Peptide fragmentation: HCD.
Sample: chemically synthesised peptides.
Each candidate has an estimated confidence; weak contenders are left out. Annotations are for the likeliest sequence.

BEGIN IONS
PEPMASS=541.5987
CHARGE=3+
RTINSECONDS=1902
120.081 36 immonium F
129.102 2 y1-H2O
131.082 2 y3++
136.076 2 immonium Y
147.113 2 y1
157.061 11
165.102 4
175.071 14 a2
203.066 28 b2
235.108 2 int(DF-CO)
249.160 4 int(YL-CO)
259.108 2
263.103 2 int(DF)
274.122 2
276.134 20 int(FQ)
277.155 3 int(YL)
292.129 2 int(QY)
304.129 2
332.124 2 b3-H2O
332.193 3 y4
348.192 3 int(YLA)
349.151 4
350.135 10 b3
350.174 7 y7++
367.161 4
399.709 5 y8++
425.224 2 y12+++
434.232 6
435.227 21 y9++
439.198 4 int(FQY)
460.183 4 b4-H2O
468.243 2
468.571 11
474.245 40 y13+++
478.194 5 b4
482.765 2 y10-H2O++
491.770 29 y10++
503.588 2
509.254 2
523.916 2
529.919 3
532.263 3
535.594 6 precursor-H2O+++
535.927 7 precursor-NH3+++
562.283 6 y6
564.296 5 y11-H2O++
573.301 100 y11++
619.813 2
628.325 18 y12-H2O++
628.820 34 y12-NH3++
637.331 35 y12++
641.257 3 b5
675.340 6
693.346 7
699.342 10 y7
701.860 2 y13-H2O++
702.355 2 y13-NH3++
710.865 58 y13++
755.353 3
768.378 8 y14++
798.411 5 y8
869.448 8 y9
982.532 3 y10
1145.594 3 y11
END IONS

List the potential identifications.
SDFQYLAVHTEAGGK
Confidence: very strong
Lower-ranked matches: nothing close